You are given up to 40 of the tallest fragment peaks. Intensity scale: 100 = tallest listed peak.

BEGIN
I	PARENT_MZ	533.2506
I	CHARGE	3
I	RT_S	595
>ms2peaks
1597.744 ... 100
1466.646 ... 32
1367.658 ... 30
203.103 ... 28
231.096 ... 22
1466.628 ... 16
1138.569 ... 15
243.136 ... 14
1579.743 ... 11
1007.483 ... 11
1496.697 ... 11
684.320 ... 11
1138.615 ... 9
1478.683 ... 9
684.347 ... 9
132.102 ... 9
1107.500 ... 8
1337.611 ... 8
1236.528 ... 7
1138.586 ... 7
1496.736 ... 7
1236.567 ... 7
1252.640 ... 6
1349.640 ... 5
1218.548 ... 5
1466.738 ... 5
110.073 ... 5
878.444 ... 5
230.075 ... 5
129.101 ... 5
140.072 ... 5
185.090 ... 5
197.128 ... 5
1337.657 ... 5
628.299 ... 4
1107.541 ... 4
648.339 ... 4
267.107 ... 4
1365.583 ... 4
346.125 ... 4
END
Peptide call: TEDNPGKVEHTEEL, 99%
Monoisotopic mass: 1596.7267 Da
Precursor error: +2.0 ppm
Intensity explained: 70%
Cleavages seen: 8 of 13
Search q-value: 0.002
From protein: Interferon gamma receptor 1 (IFNGR1, P15260)
Protein's organism: Homo sapiens
Measured neutral mass: 1596.730 Da
Residues the ladder does not order: P5-E9, T11-E12
Assigned peaks:
Imm-H: 110.073
y1: 132.102
a2: 203.103
b2: 231.096
y2-18: 243.136
internal EH: 267.107
b3: 346.125
y5: 628.299
y12(2+): 684.320
b10: 1107.500
y10: 1138.569
y11: 1252.640
b12: 1337.611
y12-18: 1349.640
y12: 1367.658
b13: 1466.646
y13-18: 1478.683
y13: 1496.697
precursor: 1597.744

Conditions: Derived from Homo sapiens. Recorded for this sample: run type: fraction series; strain: IHW09090; material: HLA-homozygous B lymphoblastoid cells; medium: RPMI with 15% fetal bovine serum and sodium pyruvate; extract: HLA-DQ-bound peptides (SPVL3 antibody affinity eluate); fraction: RP-HPLC fraction 16. Keep in mind that nobody digested this sample with a protease before measuring it. Instrument: TripleTOF 5600.